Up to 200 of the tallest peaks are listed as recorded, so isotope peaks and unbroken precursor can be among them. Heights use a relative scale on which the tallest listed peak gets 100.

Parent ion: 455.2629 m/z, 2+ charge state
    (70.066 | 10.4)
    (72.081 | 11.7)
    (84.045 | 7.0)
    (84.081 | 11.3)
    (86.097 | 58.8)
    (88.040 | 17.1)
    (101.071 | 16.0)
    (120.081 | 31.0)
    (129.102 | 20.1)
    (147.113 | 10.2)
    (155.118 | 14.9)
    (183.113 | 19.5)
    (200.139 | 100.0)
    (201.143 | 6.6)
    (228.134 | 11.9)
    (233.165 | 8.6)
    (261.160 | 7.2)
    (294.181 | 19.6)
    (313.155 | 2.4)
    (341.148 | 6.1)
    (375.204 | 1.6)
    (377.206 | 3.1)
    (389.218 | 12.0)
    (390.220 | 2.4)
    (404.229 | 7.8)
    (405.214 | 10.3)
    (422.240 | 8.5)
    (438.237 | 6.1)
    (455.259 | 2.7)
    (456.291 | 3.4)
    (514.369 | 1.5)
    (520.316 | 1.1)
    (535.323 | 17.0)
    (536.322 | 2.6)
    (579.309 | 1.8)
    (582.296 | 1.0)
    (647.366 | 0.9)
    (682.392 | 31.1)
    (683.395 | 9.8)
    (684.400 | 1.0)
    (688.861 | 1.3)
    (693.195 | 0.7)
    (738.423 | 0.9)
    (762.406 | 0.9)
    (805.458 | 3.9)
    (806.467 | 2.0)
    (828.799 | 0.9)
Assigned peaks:
147.113	y1 +K
294.181	y2 +F
422.240	y3 +Q
535.323	y4 +L
682.392	y5 +F
228.134	b2 +NI
375.204	b3 +F
129.102	y1-H2O
404.229	y3-H2O
405.214	y3-NH3
200.139	a2
233.165	int(IF-CO)
261.160	int(IF)
389.218	int(FLQ)
84.045	immonium Q-NH3
84.081	immonium K-NH3
86.097	immonium L/I
101.071	immonium Q
120.081	immonium F
201.143	a2 isotope
390.220	int(FLQ) isotope
536.322	y4 isotope
683.395	y5 isotope
684.400	y5 2nd isotope
Potential peptides:
1. NIFLQFK [firm, 99%]
Mass error: -0.8 ppm
Matched intensity: 78%
Bond coverage: 5 of 6
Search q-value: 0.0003
Protein match: Double-stranded RNA-specific adenosine deaminase (Adar, Q99MU3)
Precursor neutral mass: 908.511 Da

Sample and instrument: The sample originates from Mus musculus. Conditions of this sample: material: nuclear extract; extract: GFP-trap immunoprecipitate. The digestion used trypsin. MS2 spectra: HCD, acquired on Q Exactive HF-X.